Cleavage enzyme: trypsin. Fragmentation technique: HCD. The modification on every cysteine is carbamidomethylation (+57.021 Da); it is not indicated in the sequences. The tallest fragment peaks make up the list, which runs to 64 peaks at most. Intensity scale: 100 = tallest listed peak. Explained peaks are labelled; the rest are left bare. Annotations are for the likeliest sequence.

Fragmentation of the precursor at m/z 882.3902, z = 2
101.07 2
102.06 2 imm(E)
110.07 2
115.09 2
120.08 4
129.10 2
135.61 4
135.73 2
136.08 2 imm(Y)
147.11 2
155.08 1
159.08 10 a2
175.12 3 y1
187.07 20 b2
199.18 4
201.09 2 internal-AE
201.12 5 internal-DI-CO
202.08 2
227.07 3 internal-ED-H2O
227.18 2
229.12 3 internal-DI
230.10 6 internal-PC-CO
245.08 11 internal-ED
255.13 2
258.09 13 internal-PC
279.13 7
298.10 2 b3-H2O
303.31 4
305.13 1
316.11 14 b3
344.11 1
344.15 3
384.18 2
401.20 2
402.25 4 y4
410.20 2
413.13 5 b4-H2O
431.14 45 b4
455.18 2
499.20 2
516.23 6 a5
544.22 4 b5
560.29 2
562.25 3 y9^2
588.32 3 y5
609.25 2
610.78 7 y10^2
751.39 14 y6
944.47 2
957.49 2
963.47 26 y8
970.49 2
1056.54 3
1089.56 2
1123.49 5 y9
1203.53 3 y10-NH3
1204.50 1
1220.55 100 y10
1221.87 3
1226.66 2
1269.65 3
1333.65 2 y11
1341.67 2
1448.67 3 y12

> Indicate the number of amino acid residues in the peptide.
The peptide is 15 residues long.

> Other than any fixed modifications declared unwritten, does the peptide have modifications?
None to report.

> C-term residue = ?
R, arginine.

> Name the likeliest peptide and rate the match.
DAEDIPCPDYWGGLR
Reliability: firm, 99%
Could also be: n/a

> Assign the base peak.
Identity of m/z 1220.55: y10 - the last 10 residues (PCPDYWGGLR), charge 1+.